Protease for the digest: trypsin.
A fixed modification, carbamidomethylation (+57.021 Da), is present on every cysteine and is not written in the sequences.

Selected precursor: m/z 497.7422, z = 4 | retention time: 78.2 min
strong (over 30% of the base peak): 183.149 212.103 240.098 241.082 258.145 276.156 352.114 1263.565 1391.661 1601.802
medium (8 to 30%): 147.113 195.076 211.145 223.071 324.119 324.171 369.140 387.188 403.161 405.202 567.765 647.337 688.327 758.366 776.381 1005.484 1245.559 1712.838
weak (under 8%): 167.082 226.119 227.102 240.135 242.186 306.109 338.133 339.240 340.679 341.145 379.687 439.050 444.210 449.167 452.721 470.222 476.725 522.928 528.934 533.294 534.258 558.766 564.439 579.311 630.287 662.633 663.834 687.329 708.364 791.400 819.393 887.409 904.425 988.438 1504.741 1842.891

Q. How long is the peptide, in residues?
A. Its length is 16 residues.

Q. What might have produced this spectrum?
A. EQEPIKEETQENKEEK
Confidence: secure, 99%

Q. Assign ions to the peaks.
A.
| m/z | ion |
|---|---|
| 147.113 | y1 |
| 183.149 | internal-PI-CO |
| 211.145 | internal-PI |
| 227.102 | internal-EP |
| 240.098 | b2-H2O |
| 241.082 | b2-NH3 |
| 242.186 | internal-IK |
| 258.145 | y2-H2O |
| 276.156 | y2 |
| 324.171 | y5^2+ |
| 339.240 | internal-PIK |
| 369.140 | b3-H2O |
| 379.687 | y6-H2O^2+ |
| 387.188 | y3-H2O |
| 405.202 | y3 |
| 444.210 | y7-NH3^2+ |
| 452.721 | y7^2+ |
| 533.294 | y4 |
| 558.766 | y9-H2O^2+ |
| 567.765 | y9^2+ |
| 647.337 | y5 |
| 687.329 | y11-H2O^2+ |
| 708.364 | b6-NH3 |
| 758.366 | y6-H2O |
| 776.381 | y6 |
| 887.409 | y7-NH3 |
| 904.425 | y7 |
| 1005.484 | y8 |
| 1245.559 | y10-H2O |
| 1263.565 | y10 |
| 1391.661 | y11 |
| 1504.741 | y12 |
| 1601.802 | y13 |
| 1712.838 | y14-H2O |